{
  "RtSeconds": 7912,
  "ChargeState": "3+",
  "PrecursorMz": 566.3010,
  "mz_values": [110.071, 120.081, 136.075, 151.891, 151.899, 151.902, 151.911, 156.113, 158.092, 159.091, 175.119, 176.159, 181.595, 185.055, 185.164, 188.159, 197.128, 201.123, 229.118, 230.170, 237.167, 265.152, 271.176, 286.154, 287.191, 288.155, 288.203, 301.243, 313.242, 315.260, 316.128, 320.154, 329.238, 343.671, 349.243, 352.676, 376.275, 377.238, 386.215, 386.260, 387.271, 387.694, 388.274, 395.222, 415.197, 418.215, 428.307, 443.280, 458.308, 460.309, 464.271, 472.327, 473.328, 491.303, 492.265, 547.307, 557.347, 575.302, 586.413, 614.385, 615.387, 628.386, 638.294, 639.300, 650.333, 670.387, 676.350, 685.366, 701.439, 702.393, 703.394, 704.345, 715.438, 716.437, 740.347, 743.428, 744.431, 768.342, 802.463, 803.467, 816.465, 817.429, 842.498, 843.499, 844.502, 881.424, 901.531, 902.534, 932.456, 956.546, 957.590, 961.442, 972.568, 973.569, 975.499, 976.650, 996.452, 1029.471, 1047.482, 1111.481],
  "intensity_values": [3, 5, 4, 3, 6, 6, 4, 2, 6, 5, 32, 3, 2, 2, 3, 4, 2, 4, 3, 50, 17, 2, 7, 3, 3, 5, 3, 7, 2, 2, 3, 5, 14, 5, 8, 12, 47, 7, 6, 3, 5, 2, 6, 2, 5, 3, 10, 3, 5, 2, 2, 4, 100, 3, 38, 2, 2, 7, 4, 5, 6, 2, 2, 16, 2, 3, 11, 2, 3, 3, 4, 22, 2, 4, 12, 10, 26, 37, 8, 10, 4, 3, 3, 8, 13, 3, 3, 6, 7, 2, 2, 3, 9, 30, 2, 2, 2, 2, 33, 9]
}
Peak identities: {"376.275": "y1 +K(+229.16)", "473.328": "y2 +P", "237.167": "y2 2+", "586.413": "y3 +L", "701.439": "y4 +D", "816.465": "y5 +D", "377.238": "b1 +(+229.16)-F", "492.265": "b2 +D", "639.300": "b3 +M(+15.99)", "768.342": "b4 +E", "881.424": "b5 +L", "996.452": "b6 +D", "1111.481": "b7 +D", "575.302": "b3-CH4SO", "704.345": "b4-CH4SO", "817.429": "b5-CH4SO", "932.456": "b6-CH4SO", "1047.482": "b7-CH4SO", "349.243": "a1", "464.271": "a2", "740.347": "a4", "120.081": "immonium F", "230.170": "whole tag"}
Best hit: (+229.16)-FDM(+15.99)ELDDLPK(+229.16), probability 0.99
PTMs: a TMT 6/10/11-plex tag on the N-terminus, oxidation on M3 and a TMT 6/10/11-plex tag on K10; Calculated mass: 1695.8795 Da; Precursor mass error: +1.0 ppm; Backbone bonds with an ion: 9 of 9; Neutral mass: 1695.881 Da
Further peaks fit a co-eluting peptide: (+229.16)-VVWEVLR (2+), giving y1 175.119, y2 288.203, y3 387.271, b2 428.307, b3 614.385, y5 702.393, b4 743.428, b5 842.498

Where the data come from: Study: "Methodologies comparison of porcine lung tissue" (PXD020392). Biological source: Sus scrofa domesticus. The study compares lung proteomes of control pigs and pigs that breathed hydrogen sulfide, using this as a test case for MS2, SPS-MS3 and real-time-search MS3 acquisition of TMT-labelled peptides. All conditions are pooled in one TMT 11-plex, so each run holds a mix of control and H2S samples and differs only in acquisition method. Sample conditions: material: lung tissue; tmt mix: control and hydrogen sulfide inhalation lung samples; fraction: fraction 4. The proteins were cleaved with trypsin. Instrument used: Orbitrap Fusion Lumos. Fragmentation used: HCD.